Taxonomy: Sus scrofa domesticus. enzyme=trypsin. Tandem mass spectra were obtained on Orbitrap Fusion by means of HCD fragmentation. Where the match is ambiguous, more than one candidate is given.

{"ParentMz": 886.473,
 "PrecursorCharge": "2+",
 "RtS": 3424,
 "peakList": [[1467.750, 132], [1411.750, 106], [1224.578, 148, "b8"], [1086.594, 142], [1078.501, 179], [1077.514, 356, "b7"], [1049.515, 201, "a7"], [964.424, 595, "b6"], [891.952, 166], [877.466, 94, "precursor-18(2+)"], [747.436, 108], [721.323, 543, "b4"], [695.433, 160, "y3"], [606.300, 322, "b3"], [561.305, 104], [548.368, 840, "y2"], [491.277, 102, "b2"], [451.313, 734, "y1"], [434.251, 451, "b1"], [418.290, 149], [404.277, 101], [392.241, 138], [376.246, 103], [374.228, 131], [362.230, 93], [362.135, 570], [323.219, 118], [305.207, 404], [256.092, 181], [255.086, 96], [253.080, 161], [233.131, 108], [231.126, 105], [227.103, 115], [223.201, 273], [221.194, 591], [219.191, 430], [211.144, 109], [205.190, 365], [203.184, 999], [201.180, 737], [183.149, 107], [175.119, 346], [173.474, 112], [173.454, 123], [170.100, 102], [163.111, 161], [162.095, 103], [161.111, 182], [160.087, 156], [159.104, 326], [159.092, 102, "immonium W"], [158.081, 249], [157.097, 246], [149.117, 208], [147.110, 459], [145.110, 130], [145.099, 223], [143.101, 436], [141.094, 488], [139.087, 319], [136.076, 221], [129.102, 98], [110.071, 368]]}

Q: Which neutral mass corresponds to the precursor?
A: 1770.931 Da = 2 × (m/z − 1.00728).

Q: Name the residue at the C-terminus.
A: Lysine (K).

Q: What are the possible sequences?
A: (+304.21)-EGDDWGIFPK(+304.21)
Probability: 99%

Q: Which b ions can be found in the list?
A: b1, b2, b3, b4, b6, b7 and b8.

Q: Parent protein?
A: Peptidyl-prolyl cis-trans isomerase D (PPID, A0A4X1TWD6), residues 186 to 195.

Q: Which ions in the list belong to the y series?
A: y1, y2 and y3.

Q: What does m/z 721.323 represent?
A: Assignment for m/z 721.323: b4, i.e. the first 4 residues (EGDD), charge 1+.